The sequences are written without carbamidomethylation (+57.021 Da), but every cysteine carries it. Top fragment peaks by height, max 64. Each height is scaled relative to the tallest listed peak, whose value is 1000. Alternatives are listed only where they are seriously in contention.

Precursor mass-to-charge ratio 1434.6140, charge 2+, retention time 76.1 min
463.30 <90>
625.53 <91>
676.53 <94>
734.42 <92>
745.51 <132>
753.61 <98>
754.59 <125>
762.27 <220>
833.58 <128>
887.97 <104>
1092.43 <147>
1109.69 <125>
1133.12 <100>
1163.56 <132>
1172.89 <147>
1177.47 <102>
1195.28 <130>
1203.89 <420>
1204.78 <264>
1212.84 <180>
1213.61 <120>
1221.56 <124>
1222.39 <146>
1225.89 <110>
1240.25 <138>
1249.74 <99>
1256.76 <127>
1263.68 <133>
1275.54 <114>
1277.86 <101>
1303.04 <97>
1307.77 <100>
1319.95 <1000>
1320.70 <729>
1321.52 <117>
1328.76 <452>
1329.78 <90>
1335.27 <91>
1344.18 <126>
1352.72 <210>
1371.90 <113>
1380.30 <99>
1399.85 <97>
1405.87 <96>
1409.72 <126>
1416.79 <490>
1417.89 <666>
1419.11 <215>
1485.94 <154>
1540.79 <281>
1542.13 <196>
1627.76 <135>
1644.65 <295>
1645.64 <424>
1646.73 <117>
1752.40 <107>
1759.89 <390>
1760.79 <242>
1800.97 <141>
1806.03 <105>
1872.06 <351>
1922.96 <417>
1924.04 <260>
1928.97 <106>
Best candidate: YNNAPTTALYDCRPYAGGNNEVCTF
Probability correct: 99%
Alternatives: none
Theoretical neutral mass: 2867.2279 Da
Error: -5.0 ppm
From protein: Matrix-associated zinc metalloprotease FibA (fibA, Q1CZD2)
Taxon: Myxococcus xanthus
Observed mass: 2867.213 Da
Termini: one end was not made by the enzyme
What each peak is: 463.30 -> b4 | 745.51 -> b7-NH3 | 833.58 -> b8 | 1109.69 -> b10 | 1203.89 -> y21²⁺ | 1328.76 -> y12 | 1329.78 -> y12 isotope | 1540.79 -> b13 | 1759.89 -> y15 | 1760.79 -> y15 isotope | 1800.97 -> b15 | 1872.06 -> b16 | 1922.96 -> y16 | 1924.04 -> y16 isotope | 1928.97 -> b17

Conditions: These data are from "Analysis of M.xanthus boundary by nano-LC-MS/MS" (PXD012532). The material is from Myxococcus xanthus DK 1622. Experimental condition: strain: DK1622; material: colony cells from interaction zone; medium: CTT agar (1.5%); pairing: wild type with wild type (non-boundary); genotype: wild type. Protease: trypsin. How were the spectra acquired? On LTQ Orbitrap Velos, using CID. Low-resolution MS/MS; allow 0.5 m/z on fragment masses.